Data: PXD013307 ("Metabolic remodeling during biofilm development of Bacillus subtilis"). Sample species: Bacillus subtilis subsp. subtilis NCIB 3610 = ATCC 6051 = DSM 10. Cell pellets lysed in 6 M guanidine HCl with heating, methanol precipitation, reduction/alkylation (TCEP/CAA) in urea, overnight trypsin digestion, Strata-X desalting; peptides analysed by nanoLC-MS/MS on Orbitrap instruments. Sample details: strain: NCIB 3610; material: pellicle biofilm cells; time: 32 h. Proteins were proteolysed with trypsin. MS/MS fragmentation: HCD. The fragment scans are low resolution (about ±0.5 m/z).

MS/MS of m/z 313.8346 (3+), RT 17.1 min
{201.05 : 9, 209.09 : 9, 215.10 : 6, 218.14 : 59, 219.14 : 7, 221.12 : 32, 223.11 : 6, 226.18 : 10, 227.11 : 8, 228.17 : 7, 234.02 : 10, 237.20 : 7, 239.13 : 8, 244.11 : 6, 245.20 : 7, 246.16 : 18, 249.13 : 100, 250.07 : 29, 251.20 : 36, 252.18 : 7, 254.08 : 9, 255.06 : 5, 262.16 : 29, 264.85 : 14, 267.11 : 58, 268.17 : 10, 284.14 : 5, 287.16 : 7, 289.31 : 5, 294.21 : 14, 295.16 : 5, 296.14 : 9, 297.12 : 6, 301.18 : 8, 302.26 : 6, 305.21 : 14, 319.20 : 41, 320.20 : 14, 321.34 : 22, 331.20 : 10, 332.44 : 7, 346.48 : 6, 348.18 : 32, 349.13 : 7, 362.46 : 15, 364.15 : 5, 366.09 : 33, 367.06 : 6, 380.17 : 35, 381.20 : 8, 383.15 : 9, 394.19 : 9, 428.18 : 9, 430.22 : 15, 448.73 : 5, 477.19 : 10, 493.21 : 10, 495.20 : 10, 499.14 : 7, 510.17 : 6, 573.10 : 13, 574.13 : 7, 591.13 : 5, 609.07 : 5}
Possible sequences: {"EHVENLAK": "99%"}
Modifications: none
Error: -0.2 ppm
Intensity explained: 27%
Protein match: Aconitate hydratase A (citB, P09339)
Species: Bacillus subtilis
Residues the ladder does not order: E1-H2, A7-K8
Assignments: 218.14 y2; 223.11 y4++; 239.13 a2 or b4-H2O++; 267.11 b2; 296.14 b5-H2O++; 305.21 b5++; 331.20 y3; 348.18 b3-H2O; 366.09 b3; 367.06 b3 isotope; 477.19 b4-H2O; 495.20 b4